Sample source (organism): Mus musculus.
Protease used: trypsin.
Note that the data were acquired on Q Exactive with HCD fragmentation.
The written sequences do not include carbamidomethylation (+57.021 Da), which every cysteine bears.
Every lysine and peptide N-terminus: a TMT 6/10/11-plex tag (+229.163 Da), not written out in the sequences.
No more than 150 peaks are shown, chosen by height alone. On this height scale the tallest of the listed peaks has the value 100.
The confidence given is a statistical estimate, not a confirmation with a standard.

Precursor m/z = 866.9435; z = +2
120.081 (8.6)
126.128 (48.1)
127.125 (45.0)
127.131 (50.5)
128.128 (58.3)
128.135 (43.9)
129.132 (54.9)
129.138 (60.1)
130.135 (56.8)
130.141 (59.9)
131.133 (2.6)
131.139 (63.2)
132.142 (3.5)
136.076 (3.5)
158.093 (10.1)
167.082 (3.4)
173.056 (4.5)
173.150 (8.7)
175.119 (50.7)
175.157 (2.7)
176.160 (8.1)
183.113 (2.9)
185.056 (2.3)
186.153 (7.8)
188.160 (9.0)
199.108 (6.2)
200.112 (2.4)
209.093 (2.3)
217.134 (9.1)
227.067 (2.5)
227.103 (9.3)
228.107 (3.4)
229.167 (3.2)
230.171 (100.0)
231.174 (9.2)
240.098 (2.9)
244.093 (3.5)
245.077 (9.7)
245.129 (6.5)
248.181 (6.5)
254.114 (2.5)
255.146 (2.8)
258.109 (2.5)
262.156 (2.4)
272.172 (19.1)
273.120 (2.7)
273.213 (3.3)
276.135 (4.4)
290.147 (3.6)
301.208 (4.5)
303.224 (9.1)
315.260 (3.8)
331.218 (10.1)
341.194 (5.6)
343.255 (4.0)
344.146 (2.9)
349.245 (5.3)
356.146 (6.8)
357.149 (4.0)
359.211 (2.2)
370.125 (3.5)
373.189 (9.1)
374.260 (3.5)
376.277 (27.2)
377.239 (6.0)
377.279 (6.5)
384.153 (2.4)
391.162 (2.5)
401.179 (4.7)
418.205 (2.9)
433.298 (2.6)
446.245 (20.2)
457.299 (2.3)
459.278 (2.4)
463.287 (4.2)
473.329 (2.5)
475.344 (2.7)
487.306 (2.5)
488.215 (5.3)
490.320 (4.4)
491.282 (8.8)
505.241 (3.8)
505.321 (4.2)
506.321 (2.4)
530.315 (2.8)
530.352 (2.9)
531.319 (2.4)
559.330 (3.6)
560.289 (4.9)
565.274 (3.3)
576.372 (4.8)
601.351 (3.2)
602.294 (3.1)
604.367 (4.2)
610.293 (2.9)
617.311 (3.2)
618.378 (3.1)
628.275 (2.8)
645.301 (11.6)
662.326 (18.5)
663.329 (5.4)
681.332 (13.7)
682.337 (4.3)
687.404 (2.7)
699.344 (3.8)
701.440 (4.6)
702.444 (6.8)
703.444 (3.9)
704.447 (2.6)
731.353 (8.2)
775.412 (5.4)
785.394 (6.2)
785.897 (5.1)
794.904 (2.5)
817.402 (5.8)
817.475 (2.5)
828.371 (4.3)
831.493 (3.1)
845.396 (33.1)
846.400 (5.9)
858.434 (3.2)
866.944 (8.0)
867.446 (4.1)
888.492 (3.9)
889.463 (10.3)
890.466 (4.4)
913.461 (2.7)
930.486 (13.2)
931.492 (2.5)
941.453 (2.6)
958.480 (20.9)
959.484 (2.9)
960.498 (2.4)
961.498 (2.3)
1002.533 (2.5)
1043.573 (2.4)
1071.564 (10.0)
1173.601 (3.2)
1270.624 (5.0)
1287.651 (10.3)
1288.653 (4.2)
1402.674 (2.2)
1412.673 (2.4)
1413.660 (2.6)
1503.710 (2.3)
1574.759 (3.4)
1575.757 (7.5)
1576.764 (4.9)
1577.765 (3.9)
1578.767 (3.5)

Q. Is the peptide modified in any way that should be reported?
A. No modification to report.

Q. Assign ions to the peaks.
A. 175.119 y1 +R, 290.147 y2 +D, 418.205 y3 +Q, 565.274 y4 +F, 662.326 y5 +P, 775.412 y6 +L, 888.492 y7 +L, 1002.533 y8 +N, 1173.601 y10 +GN, 1287.651 y11 +N, 1402.674 y12 +D, 331.218 b1 +T, 446.245 b2 +D, 560.289 b3 +N, 617.311 b4 +G, 731.353 b5 +N, 845.396 b6 +N, 958.480 b7 +L, 1071.564 b8 +L, 158.093 y1-NH3, 273.120 y2-NH3, 401.179 y3-NH3, 645.301 y5-NH3, 1270.624 y11-NH3, 828.371 b6-NH3, 941.453 b7-NH3, 303.224 a1, 817.402 a6, 930.486 a7, 1043.573 a8, 858.434 parent-NH3(2+), 866.944 parent(2+), 373.189 int(PFQ), 391.162 int(FQD), 488.215 int(PFQD), 120.081 F immonium, 230.171 whole tag, 126.128 reporter ion, 127.125 reporter ion, 127.131 reporter ion, 128.128 reporter ion, 128.135 reporter ion, 129.132 reporter ion, 129.138 reporter ion, 130.135 reporter ion, 130.141 reporter ion, 131.133 reporter ion, 131.139 reporter ion, 132.142 reporter ion isotope, 231.174 whole tag isotope, 663.329 y5 isotope, 846.400 b6 isotope, 867.446 parent(2+) isotope, 931.492 a7 isotope, 959.484 b7 isotope, 1288.653 y11 isotope

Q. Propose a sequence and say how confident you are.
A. {"TDNGNNLLPFQDR": "99%"}

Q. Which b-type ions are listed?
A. b1, b2, b3, b4, b5, b6, b7 and b8.